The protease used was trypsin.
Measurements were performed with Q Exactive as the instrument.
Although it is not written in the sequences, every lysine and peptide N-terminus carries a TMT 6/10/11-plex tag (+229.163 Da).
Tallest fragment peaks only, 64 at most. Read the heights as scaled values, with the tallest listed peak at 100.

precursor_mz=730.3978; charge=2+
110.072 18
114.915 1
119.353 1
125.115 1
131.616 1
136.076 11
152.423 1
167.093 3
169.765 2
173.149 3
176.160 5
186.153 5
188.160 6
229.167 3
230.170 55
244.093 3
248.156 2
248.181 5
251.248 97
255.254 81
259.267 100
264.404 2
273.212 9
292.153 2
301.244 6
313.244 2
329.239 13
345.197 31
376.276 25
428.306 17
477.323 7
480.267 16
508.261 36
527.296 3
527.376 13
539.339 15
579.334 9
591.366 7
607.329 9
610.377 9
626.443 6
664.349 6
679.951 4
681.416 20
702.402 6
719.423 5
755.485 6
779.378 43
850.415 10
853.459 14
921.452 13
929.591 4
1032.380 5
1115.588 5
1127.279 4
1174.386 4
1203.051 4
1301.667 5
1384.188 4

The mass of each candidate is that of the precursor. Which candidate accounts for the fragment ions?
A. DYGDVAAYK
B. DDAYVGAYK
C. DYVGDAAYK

C, i.e. DYVGDAAYK. Compare the matched b and y ions: 10 for A, 7 for B and 13 for C.

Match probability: 99%
Fragment ions:
136.076: imm. Y
230.170: intact tag
244.093: GDA internal
345.197: b1
376.276: y1
480.267: a2
508.261: b2
539.339: y2
579.334: a3
607.329: b3
610.377: y3
664.349: b4
681.416: y4
779.378: b5
850.415: b6
853.459: y6
921.452: b7
1115.588: y8